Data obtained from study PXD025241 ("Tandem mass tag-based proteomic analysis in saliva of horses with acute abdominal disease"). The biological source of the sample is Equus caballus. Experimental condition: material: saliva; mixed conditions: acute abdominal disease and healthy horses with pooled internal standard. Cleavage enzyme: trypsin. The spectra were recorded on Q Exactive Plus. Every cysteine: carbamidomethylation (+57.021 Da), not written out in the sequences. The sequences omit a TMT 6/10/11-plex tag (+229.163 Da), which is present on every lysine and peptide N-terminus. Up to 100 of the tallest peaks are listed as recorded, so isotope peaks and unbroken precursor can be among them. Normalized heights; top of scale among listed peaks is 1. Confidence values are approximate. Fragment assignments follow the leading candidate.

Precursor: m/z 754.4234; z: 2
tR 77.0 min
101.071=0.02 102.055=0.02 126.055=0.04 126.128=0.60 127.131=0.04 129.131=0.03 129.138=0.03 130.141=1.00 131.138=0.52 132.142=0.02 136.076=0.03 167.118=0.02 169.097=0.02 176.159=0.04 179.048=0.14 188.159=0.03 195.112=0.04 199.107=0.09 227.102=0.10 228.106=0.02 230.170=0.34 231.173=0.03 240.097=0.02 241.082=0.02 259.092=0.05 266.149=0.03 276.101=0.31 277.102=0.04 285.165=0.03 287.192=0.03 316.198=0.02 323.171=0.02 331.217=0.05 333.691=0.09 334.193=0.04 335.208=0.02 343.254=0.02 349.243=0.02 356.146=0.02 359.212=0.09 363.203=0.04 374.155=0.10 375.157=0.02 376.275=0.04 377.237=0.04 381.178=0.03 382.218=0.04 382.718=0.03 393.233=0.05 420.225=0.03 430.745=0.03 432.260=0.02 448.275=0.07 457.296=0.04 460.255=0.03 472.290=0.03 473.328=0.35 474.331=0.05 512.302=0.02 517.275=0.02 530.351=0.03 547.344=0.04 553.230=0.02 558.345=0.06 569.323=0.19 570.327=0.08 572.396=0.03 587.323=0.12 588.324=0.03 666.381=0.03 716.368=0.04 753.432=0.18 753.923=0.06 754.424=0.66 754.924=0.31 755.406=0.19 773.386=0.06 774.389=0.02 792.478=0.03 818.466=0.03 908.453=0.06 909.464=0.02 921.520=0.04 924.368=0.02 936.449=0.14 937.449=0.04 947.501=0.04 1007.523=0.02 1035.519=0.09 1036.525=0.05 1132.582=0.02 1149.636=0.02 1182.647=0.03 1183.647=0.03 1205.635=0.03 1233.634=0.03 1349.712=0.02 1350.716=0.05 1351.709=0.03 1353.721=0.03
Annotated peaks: 376.28 y1+ +K, 473.33 y2+ +P, 572.40 y3+ +V, 792.48 y5+ +GY, 921.52 y6+ +E, 1149.64 y8+ +LD, 359.21 b1+ +E, 587.32 b3+ +LD, 716.37 b4+ +E, 773.39 b5+ +G, 936.45 b6+ +Y, 1035.52 b7+ +V, 331.22 a1+, 908.45 a6+, 1007.52 a7+, 754.42 precursor++, 102.06 imm E, 136.08 imm Y, 230.17 intact tag, 126.13 tag reporter, 127.13 tag reporter, 129.13 tag reporter, 129.14 tag reporter, 130.14 tag reporter, 131.14 tag reporter, 132.14 tag reporter isotope, 231.17 intact tag isotope, 474.33 y2+ isotope, 588.32 b3+ isotope, 754.92 precursor++ isotope, 774.39 b5+ isotope, 909.46 a6+ isotope, 937.45 b6+ isotope, 1036.53 b7+ isotope
Top hit: ELDEGYVPK
Certainty: 0.99
Alternatives: none in contention
Chemical formula: C63[13C]8H112N12[15N]2O21
Matched intensity: 61%
Cleavages seen: 7 of 8
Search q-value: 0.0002
Protein match: Albumin (ALB, P35747)
Location: 515-523
Taxon: Equus caballus
Peptide ends: one end was not made by the enzyme
Order not shown by the fragments: L2-D3